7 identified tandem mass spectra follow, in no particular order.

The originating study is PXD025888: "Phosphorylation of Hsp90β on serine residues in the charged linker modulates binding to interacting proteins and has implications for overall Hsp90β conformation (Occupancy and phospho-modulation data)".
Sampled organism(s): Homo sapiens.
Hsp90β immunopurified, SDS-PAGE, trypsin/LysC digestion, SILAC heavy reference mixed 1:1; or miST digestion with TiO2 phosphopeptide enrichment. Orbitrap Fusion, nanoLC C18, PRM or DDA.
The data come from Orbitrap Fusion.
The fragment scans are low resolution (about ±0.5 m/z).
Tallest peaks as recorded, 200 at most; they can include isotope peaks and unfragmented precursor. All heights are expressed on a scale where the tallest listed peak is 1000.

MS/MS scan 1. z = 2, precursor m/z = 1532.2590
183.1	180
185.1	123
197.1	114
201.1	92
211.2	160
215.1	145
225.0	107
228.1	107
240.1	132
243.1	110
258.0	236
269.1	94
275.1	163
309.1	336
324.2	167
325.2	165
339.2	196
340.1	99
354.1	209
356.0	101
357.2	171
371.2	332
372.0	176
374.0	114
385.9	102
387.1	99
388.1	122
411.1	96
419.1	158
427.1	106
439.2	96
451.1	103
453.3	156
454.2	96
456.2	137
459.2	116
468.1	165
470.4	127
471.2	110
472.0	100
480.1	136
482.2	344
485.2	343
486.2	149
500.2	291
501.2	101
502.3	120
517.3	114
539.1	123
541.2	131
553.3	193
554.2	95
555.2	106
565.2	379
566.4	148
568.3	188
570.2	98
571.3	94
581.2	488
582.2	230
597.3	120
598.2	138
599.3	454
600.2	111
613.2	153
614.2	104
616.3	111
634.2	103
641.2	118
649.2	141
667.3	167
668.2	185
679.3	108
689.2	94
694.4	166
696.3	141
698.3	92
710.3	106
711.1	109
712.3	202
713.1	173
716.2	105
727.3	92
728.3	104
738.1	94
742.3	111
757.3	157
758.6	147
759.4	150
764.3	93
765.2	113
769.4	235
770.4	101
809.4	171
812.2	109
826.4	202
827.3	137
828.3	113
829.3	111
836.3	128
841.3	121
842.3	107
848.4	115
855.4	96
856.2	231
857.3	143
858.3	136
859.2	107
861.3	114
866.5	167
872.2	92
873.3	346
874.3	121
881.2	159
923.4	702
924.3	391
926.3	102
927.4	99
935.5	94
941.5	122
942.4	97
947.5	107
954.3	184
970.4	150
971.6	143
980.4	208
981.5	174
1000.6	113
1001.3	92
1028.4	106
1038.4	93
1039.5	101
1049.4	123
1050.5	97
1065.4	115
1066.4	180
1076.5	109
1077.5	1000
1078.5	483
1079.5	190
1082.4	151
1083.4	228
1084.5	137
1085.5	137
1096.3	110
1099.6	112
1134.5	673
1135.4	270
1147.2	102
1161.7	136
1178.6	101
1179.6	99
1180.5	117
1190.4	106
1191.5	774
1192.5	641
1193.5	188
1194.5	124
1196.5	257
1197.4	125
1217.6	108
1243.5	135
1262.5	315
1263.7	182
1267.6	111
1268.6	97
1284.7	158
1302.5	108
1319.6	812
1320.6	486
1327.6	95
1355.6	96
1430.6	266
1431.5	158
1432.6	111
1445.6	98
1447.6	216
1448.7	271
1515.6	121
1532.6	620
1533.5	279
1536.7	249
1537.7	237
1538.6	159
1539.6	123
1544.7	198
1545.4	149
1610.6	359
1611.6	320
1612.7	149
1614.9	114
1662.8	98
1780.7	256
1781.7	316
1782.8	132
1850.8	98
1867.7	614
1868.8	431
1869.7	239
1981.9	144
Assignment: ELEQVC(+57.02)NPIISGLYQGAGGPGPGGFGAQGPK(+8.01), 0.99
Calculated monoisotopic mass: 3062.5011 Da | Intensity explained: 46% | Measured neutral mass: 3062.503 Da | Residues the ladder does not order: E1-L2, E3-Q4, G12-L13, G26-Q28, G29-K31
Fragment ions: 309.1 y3 | 565.2 y6 | 712.3 y7 | 769.4 y8 | 826.4 y9 | 923.4 y10 | 980.4 y11 | 1077.5 y12 | 1134.5 y13 | 1191.5 y14 | 1262.5 y15 | 1319.6 y16 | 1447.6 y17 | 1610.6 y18 | 1780.7 y20 | 1867.7 y21 | 243.1 b2 | 500.2 b4 | 599.3 b5 | 759.4 b6 | 873.3 b7 | 970.4 b8 | 1083.4 b9 | 1196.5 b10 | 419.1 y4-H2O | 1302.5 y16-NH3 | 1430.6 y17-NH3 | 225.0 b2-H2O | 354.1 b3-H2O | 482.2 b4-H2O | 581.2 b5-H2O | 855.4 b7-H2O | 856.2 b7-NH3 | 1065.4 b9-H2O | 1066.4 b9-NH3 | 1178.6 b10-H2O | 215.1 a2 | 501.2 b4 13C | 566.4 y6 13C | 600.2 b5 13C | 770.4 y8 13C | 827.3 y9 13C | 857.3 b7-NH3 13C | 874.3 b7 13C | 924.3 y10 13C | 1078.5 y12 13C | 1084.5 b9 13C | 1135.4 y13 13C | 1192.5 y14 13C | 1197.4 b10 13C | 1263.7 y15 13C | 1320.6 y16 13C | 1431.5 y17-NH3 13C | 1611.6 y18 13C | 1781.7 y20 13C | 1868.8 y21 13C

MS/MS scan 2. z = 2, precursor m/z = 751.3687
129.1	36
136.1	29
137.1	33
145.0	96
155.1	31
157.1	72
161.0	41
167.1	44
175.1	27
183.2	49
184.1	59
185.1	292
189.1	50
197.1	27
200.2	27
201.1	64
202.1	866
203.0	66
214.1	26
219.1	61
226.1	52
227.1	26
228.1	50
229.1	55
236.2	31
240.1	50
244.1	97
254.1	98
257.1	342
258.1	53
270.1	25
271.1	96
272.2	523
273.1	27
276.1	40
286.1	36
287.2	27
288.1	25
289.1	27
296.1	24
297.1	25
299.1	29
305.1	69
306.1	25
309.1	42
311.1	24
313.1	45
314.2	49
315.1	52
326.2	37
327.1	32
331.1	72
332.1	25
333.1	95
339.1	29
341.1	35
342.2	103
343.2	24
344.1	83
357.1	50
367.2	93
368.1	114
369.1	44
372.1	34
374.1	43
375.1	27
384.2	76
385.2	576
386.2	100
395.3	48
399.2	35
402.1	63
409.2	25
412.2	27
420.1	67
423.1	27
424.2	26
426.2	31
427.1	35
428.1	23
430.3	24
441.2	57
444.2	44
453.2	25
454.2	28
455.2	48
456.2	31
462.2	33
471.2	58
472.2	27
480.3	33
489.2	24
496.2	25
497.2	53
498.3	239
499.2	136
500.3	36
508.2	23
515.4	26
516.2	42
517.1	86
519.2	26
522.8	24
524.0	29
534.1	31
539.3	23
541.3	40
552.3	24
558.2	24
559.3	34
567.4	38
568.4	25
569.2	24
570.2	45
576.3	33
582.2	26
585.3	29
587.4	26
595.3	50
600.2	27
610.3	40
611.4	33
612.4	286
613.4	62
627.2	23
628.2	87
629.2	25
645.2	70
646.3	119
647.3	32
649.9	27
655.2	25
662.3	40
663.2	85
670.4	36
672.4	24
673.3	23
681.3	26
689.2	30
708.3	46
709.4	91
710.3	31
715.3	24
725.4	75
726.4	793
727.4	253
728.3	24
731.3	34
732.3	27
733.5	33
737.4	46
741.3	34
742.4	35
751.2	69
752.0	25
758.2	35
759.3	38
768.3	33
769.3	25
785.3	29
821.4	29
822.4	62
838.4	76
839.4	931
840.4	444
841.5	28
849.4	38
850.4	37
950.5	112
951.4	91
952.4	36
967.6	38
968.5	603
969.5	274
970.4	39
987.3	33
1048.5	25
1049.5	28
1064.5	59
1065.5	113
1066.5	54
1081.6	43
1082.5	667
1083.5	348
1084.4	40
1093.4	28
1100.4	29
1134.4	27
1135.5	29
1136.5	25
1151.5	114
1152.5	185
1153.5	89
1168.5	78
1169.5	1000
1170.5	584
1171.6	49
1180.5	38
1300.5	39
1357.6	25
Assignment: SGGMSNELNNIISR(+10.01), 0.99
Calculated monoisotopic mass: 1500.7230 Da | Intensity explained: 63% | Measured neutral mass: 1500.723 Da | Residues the ladder does not order: S1-G2
Fragment ions: 185.1 y1 | 272.2 y2 | 385.2 y3 | 498.3 y4 | 612.4 y5 | 726.4 y6 | 839.4 y7 | 968.5 y8 | 1082.5 y9 | 1169.5 y10 | 145.0 b2 | 202.1 b3 | 333.1 b4 | 420.1 b5 | 663.2 b7 | 254.1 y2-H2O | 367.2 y3-H2O | 368.1 y3-NH3 | 480.3 y4-H2O | 709.4 y6-NH3 | 950.5 y8-H2O | 1065.5 y9-NH3 | 1151.5 y10-H2O | 1152.5 y10-NH3 | 184.1 b3-H2O | 315.1 b4-H2O | 402.1 b5-H2O | 516.2 b6-H2O | 517.1 b6-NH3 | 645.2 b7-H2O | 646.3 b7-NH3 | 759.3 b8-NH3 | 1100.4 b11-NH3 | 305.1 a4 | 386.2 y3 13C | 613.4 y5 13C | 647.3 b7-NH3 13C | 710.3 y6-NH3 13C | 727.4 y6 13C | 840.4 y7 13C | 969.5 y8 13C | 1066.5 y9-NH3 13C | 1083.5 y9 13C | 1153.5 y10-NH3 13C | 1170.5 y10 13C

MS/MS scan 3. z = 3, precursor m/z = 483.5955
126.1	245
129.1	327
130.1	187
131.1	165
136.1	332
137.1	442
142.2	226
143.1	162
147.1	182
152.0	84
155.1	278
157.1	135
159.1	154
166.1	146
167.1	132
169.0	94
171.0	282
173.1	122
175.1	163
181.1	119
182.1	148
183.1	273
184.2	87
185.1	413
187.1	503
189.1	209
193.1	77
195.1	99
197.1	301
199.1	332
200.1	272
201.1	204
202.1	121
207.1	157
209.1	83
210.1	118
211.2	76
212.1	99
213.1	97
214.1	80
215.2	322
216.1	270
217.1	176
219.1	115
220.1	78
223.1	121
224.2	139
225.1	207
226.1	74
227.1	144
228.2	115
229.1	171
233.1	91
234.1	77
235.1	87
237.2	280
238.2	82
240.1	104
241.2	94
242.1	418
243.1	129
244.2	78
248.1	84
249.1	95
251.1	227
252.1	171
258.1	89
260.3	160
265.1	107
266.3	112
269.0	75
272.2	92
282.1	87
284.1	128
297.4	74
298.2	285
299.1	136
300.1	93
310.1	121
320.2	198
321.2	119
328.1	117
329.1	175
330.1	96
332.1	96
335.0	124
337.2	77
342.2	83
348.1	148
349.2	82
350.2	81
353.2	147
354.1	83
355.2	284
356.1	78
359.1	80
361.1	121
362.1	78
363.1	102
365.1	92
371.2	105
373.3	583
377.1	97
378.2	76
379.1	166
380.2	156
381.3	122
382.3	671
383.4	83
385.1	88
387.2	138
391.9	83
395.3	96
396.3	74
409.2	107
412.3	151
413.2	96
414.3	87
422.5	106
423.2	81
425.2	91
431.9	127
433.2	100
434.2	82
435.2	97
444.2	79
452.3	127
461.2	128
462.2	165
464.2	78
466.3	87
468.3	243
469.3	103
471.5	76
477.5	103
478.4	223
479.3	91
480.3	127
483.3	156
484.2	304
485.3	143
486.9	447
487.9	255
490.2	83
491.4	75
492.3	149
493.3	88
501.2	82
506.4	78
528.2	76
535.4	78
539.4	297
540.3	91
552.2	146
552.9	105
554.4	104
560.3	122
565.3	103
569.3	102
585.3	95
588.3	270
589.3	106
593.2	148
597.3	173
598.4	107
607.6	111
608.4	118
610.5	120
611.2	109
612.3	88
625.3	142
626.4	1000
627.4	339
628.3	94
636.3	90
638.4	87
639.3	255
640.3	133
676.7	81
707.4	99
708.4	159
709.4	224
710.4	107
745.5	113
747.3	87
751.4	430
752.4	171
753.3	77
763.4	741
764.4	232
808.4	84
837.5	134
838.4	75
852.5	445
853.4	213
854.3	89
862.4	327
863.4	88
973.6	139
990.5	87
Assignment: ESELQVHSALLGR(+10.01), 0.99
Calculated monoisotopic mass: 1447.7659 Da | Intensity explained: 20% | Measured neutral mass: 1447.765 Da | Residues the ladder does not order: E1-L4
Fragment ions: 185.1 y1 | 242.1 y2 | 355.2 y3 | 468.3 y4 | 539.4 y5 | 626.4 y6 | 763.4 y7 | 382.3 y7++ | 862.4 y8 | 431.9 y8++ | 990.5 y9 | 412.3 b7++ | 337.2 y3-H2O | 199.1 b2-H2O | 189.1 a2 | 356.1 y3 13C | 469.3 y4 13C | 540.3 y5 13C | 627.4 y6 13C | 764.4 y7 13C | 863.4 y8 13C

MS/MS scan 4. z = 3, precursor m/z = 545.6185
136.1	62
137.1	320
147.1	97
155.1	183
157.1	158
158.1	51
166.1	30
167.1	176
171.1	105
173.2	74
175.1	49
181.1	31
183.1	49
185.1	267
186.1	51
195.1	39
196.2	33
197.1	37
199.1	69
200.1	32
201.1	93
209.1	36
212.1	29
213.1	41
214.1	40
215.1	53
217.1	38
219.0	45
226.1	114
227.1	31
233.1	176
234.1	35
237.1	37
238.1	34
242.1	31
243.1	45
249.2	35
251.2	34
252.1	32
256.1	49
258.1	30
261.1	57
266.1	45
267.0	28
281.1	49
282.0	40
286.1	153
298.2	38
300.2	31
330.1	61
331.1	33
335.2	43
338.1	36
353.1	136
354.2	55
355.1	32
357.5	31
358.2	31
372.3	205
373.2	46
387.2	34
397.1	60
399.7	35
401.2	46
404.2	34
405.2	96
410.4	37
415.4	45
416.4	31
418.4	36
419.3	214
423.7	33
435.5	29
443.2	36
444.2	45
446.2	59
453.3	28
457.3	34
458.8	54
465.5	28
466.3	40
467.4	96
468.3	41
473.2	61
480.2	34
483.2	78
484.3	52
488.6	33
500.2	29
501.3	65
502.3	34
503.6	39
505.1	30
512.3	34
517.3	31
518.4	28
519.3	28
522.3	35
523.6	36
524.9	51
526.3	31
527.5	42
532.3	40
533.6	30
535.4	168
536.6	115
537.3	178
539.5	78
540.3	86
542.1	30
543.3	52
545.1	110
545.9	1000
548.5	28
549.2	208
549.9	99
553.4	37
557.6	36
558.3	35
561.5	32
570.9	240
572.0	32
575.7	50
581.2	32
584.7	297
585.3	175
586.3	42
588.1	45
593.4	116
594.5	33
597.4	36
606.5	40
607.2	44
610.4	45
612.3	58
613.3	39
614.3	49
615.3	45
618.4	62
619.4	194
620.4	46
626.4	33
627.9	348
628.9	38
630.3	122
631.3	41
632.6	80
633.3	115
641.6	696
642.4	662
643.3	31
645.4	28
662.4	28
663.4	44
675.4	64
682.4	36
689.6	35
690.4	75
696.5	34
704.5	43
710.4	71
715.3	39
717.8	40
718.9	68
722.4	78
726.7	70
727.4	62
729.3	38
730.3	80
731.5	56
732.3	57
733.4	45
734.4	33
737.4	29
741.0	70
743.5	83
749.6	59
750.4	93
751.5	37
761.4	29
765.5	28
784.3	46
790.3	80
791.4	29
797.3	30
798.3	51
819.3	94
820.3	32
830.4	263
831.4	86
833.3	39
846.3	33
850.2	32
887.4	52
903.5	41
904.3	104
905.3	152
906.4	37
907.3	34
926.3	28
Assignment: R(+10.01)GGNR(+10.01)FEPYANPTK(+8.01), 0.99
Calculated monoisotopic mass: 1633.8319 Da | Intensity explained: 14% | Measured neutral mass: 1633.834 Da | Residues the ladder does not order: R1-E7, P8-Y9, P12-T13
Fragment ions: 155.1 y1 | 353.1 y3 | 419.3 b7++ | 549.2 b9++ | 584.7 b10++ | 641.6 b11++ | 741.0 b13++ | 137.1 y1-H2O | 136.1 imm(Y)

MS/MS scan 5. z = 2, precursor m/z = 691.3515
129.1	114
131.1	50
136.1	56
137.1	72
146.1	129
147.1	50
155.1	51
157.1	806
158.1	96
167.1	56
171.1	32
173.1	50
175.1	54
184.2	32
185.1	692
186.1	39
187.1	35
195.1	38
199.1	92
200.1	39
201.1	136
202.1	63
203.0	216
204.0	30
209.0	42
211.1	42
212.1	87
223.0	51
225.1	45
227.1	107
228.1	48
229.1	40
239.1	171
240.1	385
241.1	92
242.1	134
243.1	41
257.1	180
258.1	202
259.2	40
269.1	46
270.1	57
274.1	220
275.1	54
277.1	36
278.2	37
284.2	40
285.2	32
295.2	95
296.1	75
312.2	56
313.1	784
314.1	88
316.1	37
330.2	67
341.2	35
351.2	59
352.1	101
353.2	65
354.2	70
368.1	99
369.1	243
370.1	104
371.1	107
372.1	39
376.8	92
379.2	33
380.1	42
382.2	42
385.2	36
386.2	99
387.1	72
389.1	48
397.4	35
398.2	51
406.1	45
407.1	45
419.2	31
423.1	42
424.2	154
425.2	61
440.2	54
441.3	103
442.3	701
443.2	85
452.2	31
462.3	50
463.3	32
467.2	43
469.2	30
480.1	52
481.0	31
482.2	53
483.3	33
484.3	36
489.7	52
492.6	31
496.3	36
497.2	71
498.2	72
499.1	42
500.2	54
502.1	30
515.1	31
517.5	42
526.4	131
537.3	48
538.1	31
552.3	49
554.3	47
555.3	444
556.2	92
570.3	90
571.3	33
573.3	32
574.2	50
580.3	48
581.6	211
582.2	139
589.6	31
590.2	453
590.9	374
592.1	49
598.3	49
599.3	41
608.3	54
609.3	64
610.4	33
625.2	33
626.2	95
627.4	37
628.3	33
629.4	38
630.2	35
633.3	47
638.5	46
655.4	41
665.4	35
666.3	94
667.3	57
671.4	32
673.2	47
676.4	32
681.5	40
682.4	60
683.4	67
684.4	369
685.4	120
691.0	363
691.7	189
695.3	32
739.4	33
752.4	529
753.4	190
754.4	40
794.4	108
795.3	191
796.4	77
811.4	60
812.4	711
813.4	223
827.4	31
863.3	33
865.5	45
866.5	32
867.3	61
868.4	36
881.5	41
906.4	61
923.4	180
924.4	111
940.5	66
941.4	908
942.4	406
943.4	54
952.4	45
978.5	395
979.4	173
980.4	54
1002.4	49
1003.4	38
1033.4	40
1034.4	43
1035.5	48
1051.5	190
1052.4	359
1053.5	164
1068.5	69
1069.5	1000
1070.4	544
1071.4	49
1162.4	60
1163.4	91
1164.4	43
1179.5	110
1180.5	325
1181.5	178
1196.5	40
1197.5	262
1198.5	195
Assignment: ALQQEQEIEQR(+10.01), 0.99
Calculated monoisotopic mass: 1380.6873 Da | Intensity explained: 44% | Measured neutral mass: 1380.688 Da | Residues the ladder does not order: A1-Q3, E9-R11
Fragment ions: 442.3 y3 | 555.3 y4 | 684.4 y5 | 812.4 y6 | 941.4 y7 | 1069.5 y8 | 441.3 b4 | 570.3 b5 | 827.4 b7 | 940.5 b8 | 537.3 y4-H2O | 666.3 y5-H2O | 794.4 y6-H2O | 795.3 y6-NH3 | 157.1 a2 | 185.1 y1 or b2 | 295.2 b3-H2O or y2-H2O | 313.1 y2 or b3 | 424.2 b4-NH3 or y3-H2O | 923.4 b8-NH3 or y7-H2O | 1051.5 b9-H2O or y8-H2O | 1052.4 b9-NH3 or y8-NH3 | 1179.5 b10-H2O or y9-H2O | 1180.5 b10-NH3 or y9-NH3 | 1197.5 y9 or b10 | 443.2 y3 13C | 556.2 y4 13C | 571.3 b5 13C | 685.4 y5 13C | 796.4 y6-NH3 13C | 813.4 y6 13C | 942.4 y7 13C | 1070.4 y8 13C

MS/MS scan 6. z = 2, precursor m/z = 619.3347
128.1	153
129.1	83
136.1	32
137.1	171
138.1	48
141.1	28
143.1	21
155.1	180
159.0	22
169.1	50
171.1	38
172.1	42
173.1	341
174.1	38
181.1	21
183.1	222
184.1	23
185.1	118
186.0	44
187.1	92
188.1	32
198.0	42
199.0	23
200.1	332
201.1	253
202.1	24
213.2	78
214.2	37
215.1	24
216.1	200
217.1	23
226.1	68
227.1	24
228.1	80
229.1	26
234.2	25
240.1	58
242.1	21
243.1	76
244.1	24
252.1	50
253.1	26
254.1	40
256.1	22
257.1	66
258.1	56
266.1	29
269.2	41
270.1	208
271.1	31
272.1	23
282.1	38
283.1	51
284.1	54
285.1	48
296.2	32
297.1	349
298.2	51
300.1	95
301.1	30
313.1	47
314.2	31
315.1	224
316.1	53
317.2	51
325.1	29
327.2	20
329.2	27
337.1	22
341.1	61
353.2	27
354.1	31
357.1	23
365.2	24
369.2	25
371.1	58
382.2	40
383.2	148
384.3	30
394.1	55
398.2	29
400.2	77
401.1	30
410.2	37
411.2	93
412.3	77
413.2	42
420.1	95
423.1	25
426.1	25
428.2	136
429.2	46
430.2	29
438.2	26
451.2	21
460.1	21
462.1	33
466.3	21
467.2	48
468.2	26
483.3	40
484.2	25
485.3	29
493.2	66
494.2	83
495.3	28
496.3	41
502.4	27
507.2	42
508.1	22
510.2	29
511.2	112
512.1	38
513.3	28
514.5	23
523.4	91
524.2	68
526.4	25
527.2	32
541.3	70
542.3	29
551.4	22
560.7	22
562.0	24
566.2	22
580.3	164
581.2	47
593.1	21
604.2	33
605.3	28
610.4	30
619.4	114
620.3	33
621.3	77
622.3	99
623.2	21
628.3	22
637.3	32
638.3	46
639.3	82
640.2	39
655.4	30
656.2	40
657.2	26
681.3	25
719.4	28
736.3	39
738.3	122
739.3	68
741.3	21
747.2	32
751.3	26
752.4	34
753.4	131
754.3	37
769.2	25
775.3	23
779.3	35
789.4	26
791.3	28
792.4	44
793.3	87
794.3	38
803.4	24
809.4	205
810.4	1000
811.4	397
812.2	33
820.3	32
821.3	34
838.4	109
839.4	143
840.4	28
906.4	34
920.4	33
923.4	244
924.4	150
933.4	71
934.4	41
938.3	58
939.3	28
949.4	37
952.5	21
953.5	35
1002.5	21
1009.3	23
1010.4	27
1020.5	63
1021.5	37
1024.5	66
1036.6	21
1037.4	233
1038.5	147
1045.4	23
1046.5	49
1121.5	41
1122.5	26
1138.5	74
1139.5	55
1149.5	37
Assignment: VTNIGNQQIDK(+8.01), 0.99
Calculated monoisotopic mass: 1236.6554 Da | Intensity explained: 43% | Measured neutral mass: 1236.655 Da | Residues the ladder does not order: V1-T2
Fragment ions: 155.1 y1 | 270.1 y2 | 383.2 y3 | 511.2 y4 | 639.3 y5 | 753.4 y6 | 810.4 y7 | 923.4 y8 | 1037.4 y9 | 201.1 b2 | 315.1 b3 | 428.2 b4 | 485.3 b5 | 137.1 y1-H2O | 494.2 y4-NH3 | 622.3 y5-NH3 | 792.4 y7-H2O | 793.3 y7-NH3 | 183.1 b2-H2O | 297.1 b3-H2O | 410.2 b4-H2O | 411.2 b4-NH3 | 467.2 b5-H2O | 838.4 b8-NH3 | 173.1 a2 | 384.3 y3 13C | 429.2 b4 13C | 495.3 y4-NH3 13C | 512.1 y4 13C | 623.2 y5-NH3 13C | 640.2 y5 13C | 754.3 y6 13C | 794.3 y7-NH3 13C | 811.4 y7 13C | 924.4 y8 13C | 1038.5 y9 13C

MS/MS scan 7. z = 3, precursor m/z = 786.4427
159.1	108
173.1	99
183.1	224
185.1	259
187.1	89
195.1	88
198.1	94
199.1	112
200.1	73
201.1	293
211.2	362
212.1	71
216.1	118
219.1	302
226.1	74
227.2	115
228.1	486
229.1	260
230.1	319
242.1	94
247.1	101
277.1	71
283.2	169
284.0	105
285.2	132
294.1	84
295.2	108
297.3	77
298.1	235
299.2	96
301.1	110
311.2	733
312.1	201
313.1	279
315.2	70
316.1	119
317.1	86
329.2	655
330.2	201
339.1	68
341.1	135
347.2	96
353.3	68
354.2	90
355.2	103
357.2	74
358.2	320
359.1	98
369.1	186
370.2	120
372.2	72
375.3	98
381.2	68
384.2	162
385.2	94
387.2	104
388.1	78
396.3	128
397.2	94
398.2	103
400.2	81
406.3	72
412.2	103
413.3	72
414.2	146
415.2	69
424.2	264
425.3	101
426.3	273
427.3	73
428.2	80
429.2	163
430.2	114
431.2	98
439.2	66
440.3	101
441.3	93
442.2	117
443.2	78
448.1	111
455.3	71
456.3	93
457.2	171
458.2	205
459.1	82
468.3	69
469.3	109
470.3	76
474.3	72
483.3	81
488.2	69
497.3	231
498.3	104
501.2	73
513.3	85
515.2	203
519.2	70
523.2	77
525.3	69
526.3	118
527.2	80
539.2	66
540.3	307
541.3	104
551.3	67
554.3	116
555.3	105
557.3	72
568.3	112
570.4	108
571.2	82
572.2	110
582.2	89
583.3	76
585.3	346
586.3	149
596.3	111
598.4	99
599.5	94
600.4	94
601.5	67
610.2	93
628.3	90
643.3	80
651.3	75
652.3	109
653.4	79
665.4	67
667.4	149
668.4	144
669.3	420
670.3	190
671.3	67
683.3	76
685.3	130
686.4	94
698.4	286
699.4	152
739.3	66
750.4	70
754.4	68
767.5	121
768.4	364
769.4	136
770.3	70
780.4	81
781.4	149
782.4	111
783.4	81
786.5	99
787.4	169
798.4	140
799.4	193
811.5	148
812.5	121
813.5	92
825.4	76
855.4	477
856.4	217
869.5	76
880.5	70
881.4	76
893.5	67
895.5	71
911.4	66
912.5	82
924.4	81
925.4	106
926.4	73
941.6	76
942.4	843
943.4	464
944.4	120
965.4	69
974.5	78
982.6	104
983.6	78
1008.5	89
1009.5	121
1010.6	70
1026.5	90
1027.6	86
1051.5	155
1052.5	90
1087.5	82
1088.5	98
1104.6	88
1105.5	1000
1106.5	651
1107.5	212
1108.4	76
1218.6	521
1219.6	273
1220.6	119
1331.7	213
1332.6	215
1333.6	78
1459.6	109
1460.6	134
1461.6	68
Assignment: LNTIPLFVQLLYSSVENIQR(+10.01), 0.99
Calculated monoisotopic mass: 2356.3030 Da | Intensity explained: 39% | Measured neutral mass: 2356.306 Da | Residues the ladder does not order: L1-N2, V8-Q9
Fragment ions: 185.1 y1 | 313.1 y2 | 426.3 y3 | 540.3 y4 | 669.3 y5 | 768.4 y6 | 855.4 y7 | 428.2 y7++ | 942.4 y8 | 1105.5 y9 | 1218.6 y10 | 1331.7 y11 | 228.1 b2 | 329.2 b3 | 442.2 b4 | 539.2 b5 | 652.3 b6 | 799.4 b7 | 1026.5 b9 | 570.4 b10++ | 295.2 y2-H2O | 523.2 y4-NH3 | 651.3 y5-H2O | 750.4 y6-H2O | 924.4 y8-H2O | 1088.5 y9-NH3 | 311.2 b3-H2O | 424.2 b4-H2O | 781.4 b7-H2O | 880.5 b8-H2O | 881.4 b8-NH3 | 1008.5 b9-H2O | 301.1 a3 | 1087.5 y9-H2O or b19++ | 425.3 b4-H2O 13C | 427.3 y3 13C | 541.3 y4 13C | 670.3 y5 13C | 769.4 y6 13C | 856.4 y7 13C | 943.4 y8 13C | 1106.5 y9 13C | 1219.6 y10 13C | 1332.6 y11 13C